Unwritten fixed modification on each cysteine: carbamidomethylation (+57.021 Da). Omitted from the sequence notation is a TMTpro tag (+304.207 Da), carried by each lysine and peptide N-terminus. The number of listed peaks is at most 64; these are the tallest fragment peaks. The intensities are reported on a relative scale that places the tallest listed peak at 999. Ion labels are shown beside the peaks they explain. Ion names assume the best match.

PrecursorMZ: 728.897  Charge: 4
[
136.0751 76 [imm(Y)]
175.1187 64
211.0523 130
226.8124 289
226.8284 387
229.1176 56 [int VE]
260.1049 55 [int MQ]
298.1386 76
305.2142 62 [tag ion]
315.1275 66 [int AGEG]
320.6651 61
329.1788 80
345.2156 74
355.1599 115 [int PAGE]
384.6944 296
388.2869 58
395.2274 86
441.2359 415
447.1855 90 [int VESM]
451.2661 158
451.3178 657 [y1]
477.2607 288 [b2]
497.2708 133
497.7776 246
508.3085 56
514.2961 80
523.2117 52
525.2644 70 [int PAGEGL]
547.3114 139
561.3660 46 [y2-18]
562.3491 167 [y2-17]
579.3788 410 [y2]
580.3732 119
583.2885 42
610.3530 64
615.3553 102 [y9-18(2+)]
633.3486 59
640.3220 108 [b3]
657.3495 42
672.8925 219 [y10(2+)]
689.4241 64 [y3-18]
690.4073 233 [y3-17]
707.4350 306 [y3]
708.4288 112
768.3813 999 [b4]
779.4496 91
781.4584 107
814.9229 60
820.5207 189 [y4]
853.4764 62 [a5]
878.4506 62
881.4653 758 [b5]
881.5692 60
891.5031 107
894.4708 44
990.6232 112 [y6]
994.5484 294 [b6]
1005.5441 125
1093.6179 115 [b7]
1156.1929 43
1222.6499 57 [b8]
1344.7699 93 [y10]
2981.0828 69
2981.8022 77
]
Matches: {"GDYQIIVESMQPAGEGLLQQK": "99%"}
PTMs: only the fixed ones; Calculated monoisotopic mass: 2911.5610 Da; Matched intensity: 59%; Bond coverage: 13 of 20; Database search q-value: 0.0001; Order taken from the database: G1-D2, S9-Q11, P12-E15, G16-L17

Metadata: The proteins underwent trypsin digestion. Note that the instrument was Orbitrap Fusion Lumos.